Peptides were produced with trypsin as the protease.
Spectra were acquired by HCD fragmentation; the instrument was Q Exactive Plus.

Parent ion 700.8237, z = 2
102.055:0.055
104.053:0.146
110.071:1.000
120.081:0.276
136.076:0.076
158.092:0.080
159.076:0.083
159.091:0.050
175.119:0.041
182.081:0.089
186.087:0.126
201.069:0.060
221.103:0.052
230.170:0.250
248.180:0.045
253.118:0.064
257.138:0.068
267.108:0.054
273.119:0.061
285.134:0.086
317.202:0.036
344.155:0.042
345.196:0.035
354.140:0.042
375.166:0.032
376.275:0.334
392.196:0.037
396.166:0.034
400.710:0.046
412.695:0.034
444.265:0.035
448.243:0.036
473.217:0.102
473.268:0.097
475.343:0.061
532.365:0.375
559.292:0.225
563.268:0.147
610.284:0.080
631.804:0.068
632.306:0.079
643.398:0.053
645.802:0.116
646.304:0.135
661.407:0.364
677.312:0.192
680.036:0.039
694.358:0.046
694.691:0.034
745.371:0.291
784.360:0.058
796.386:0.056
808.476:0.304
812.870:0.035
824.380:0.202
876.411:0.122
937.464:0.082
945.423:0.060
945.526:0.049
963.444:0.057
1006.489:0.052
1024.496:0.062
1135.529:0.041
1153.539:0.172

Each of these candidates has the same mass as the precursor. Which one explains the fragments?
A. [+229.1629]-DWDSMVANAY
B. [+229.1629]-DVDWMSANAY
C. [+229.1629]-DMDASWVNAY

B
Matching the b and y ions to the spectrum gives 5 for A, 8 for B and 3 for C.

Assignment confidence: 99%
Matched peaks:
  182.081 y1+
  253.118 y2+
  345.196 b1+
  444.265 b2+
  559.292 b3+
  745.371 b4+
  876.411 b5+
  963.444 b6+
  317.202 a1+
  104.053 imm. M
  136.076 imm. Y
  159.091 imm. W
  230.170 tag ion